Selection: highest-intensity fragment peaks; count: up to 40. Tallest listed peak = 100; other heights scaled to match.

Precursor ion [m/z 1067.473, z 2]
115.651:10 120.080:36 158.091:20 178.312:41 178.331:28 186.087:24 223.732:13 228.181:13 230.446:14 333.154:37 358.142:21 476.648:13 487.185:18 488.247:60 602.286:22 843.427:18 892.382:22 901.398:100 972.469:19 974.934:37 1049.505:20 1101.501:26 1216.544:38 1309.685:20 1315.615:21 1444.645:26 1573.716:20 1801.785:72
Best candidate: NAFPMEEVDEELQNPTDR (confidence 0.99)
Modified residues: none
Chemical formula: C89H136N24O35S
Monoisotopic mass: 2132.9321 Da
Intensity explained: 79%
Precursor neutral mass: 2132.931 Da
Order not shown by the fragments: N1-A2, P4-M5, L12-Q13, P15-R18
Identified fragments: imm(F) 120.080, a(2) 158.091, b(2) 186.087, b(3) 333.154, PME internal 358.142, PMEE internal 487.185, y(4) 488.247, y(5) 602.286, y(7) 843.427, y(15)-H2O++ 892.382, y(15)++ 901.398, y(8) 972.469, y(16)++ 974.934, y(9) 1101.501, y(10) 1216.544, y(11) 1315.615, y(12) 1444.645, y(13) 1573.716, y(15) 1801.785

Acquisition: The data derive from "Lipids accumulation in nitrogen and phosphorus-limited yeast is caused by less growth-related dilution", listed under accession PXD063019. The study's record names Yarrowia lipolytica and Rhodotorula toruloides. Digestion protease: trypsin. For these spectra the fragmentation method was HCD.